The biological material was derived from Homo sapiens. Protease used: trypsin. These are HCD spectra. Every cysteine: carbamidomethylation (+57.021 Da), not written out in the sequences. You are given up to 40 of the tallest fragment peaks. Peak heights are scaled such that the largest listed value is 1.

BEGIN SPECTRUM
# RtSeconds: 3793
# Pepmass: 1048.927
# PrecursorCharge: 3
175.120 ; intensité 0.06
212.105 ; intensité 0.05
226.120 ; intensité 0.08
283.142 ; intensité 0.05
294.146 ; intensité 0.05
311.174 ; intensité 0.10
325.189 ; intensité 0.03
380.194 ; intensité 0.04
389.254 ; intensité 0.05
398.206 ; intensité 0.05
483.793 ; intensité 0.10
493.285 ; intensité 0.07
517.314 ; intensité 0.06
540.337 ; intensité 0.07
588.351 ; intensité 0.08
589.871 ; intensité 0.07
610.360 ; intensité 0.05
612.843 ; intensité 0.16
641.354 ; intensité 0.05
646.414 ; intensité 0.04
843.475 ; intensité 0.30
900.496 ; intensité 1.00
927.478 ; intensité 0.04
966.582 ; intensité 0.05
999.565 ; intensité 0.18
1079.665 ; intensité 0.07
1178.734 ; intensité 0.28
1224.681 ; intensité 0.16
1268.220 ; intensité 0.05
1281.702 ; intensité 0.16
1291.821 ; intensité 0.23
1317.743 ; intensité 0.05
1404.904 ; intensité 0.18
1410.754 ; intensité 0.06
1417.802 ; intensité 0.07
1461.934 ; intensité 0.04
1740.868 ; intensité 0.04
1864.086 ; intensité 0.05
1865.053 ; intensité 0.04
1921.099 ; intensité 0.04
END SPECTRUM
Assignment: NPVSLVVTRLVILGSGEEGPQVGPSAAQTLR [99%]
Modifications: none
Chemical formula: C137H234N40O44
Monoisotopic mass: 3143.7303 Da
Bond coverage: 21 of 30
Measured neutral mass: 3143.759 Da
Stretches of unproven order: N1-P2, V7-R9, S15-E17, P20-Q21, P24-A26, T29-L30
Interpreted peaks: 175.120 -> y1, 389.254 -> y3, 517.314 -> y4, 588.351 -> y5, 843.475 -> y8, 900.496 -> y9, 999.565 -> y10, 1224.681 -> y12, 612.843 -> y12^2, 1281.702 -> y13, 641.354 -> y13^2, 1410.754 -> y14, 1740.868 -> y18, 927.478 -> y19^2, 1268.220 -> y25^2, 1317.743 -> y26^2, 1417.802 -> y28^2, 212.105 -> b2, 311.174 -> b3, 398.206 -> b4, 610.360 -> b6, 966.582 -> b9, 483.793 -> b9^2, 1079.665 -> b10, 540.337 -> b10^2, 1178.734 -> b11, 589.871 -> b11^2, 1291.821 -> b12, 646.414 -> b12^2, 1404.904 -> b13, 1461.934 -> b14, 1921.099 -> b19, 294.146 -> b3-NH3, 380.194 -> b4-H2O, 493.285 -> b5-H2O, 226.120 -> internal-PQ, 283.142 -> internal-GPQ, 325.189 -> internal-PQV